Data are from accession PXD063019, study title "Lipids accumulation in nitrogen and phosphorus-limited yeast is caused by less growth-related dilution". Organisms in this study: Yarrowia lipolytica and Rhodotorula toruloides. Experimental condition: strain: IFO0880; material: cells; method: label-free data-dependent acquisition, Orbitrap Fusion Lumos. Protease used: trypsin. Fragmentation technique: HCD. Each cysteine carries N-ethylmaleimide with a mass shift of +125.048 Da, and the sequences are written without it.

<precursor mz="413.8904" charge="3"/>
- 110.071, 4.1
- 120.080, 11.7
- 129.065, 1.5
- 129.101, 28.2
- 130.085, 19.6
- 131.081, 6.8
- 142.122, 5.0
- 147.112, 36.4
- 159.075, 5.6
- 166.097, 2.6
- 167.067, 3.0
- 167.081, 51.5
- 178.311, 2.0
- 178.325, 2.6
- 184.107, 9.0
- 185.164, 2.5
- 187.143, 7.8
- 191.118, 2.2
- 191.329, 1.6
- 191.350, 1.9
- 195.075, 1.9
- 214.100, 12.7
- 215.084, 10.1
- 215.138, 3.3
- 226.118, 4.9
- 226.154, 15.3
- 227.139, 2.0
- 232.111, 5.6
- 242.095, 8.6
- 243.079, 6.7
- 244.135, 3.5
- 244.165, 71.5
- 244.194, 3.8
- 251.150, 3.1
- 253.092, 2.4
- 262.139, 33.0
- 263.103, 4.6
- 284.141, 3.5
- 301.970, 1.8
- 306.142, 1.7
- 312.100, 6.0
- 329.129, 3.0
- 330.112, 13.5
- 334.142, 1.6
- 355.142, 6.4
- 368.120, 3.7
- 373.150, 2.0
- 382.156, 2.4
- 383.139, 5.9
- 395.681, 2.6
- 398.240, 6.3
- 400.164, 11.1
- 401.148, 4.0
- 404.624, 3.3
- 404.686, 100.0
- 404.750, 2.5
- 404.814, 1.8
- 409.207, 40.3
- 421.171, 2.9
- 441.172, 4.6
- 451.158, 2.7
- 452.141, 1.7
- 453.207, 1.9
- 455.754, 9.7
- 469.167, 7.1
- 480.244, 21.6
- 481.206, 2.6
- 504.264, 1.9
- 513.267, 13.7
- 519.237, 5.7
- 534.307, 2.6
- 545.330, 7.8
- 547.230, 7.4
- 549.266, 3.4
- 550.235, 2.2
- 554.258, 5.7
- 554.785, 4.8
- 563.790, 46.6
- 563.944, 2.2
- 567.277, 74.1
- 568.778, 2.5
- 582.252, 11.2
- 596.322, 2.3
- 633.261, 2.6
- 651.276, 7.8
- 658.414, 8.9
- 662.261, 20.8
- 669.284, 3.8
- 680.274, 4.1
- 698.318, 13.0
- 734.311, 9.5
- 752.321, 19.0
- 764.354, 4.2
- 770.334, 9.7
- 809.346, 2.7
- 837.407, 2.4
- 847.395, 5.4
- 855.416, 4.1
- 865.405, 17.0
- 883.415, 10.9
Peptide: ITDDHLSTIPK
How sure: secure, 99%
Close rivals: none
Formula: C54H90N14O19; Theoretical neutral mass: 1238.6507 Da; Precursor mass error: -1.0 ppm; Explained intensity: 35%; Bond coverage: 9 of 10; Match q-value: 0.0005; Stretches of unproven order: S7-T8
Matched peaks: 110.071 = imm H | 129.101 = y1-H2O | 130.085 = y1-NH3 | 147.112 = y1 | 187.143 = a2 | 215.138 = b2 | 226.154 = y2-H2O | 227.139 = y2-NH3 | 244.165 = y2 | 368.120 = int(DDH) | 398.240 = y7^2 | 453.207 = int(DHLS) | 455.754 = y8^2 | 469.167 = int(TDDH) | 481.206 = int(DDHL) | 504.264 = y9-H2O^2 | 513.267 = y9^2 | 545.330 = y5 | 554.258 = a5 | 554.785 = y10-H2O^2 | 563.790 = y10^2 | 582.252 = b5 | 658.414 = y6 | 764.354 = b7-H2O | 855.416 = a8 | 865.405 = b8-H2O | 883.415 = b8